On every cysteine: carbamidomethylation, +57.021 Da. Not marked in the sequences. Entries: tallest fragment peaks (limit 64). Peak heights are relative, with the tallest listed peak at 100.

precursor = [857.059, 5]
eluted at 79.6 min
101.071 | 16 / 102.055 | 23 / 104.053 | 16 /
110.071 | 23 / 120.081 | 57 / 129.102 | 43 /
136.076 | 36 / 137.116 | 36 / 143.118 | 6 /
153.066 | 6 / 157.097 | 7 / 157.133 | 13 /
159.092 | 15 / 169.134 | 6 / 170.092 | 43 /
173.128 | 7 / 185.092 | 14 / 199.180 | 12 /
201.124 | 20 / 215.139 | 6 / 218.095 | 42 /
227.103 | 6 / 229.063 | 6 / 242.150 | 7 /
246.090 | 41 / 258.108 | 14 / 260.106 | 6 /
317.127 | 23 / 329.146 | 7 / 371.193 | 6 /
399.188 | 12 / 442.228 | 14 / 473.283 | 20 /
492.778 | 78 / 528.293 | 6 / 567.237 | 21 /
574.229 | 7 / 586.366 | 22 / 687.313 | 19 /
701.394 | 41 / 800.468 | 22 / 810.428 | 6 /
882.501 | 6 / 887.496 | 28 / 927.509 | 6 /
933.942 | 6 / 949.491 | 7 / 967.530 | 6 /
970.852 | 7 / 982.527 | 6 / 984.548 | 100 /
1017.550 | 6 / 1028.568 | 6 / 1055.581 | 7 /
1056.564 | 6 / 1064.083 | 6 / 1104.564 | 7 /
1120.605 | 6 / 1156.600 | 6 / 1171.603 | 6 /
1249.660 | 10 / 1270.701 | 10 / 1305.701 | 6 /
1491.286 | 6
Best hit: NMAEQIIQEIYSQIQSKKKILATPPQEDAPSVDIANIR with an M+1 precursor [75%]
Neutral mass: 4280.259 Da (M+1 peak)
Ion assignments: 101.071 (immonium Q); 102.055 (immonium E); 104.053 (immonium M); 136.076 (immonium Y); 157.097 (int. PS-CO); 185.092 (int. PS); 218.095 (a2); 229.063 (b2-NH3); 242.150 (int. QI); 246.090 (b2); 258.108 (int. EQ); 317.127 (b3); 329.146 (int. AEQ); 371.193 (int. EQI); 399.188 (int. PSVD); 442.228 (int. AEQI); 473.283 (y4); 492.778 (y9^2+); 528.293 (y10^2+); 567.237 (int. PPQED); 574.229 (b5); 586.366 (y5); 687.313 (b6); 701.394 (y6); 800.468 (y7); 887.496 (y8); 967.530 (y9-NH3); 984.548 (y9); 1055.581 (y10); 1270.701 (b22-H2O^2+)

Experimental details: The material is from Homo sapiens. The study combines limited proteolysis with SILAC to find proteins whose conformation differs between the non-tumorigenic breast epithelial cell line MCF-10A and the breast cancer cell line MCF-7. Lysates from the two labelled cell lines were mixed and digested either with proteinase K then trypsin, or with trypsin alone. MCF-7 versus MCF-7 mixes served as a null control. Sample details: strain: MCF-7; material: cell lysate; method: SILAC, Q Exactive; silac pair: MCF-7 vs MCF-7 control. The proteins were cleaved with trypsin. Precursor fragmentation: HCD.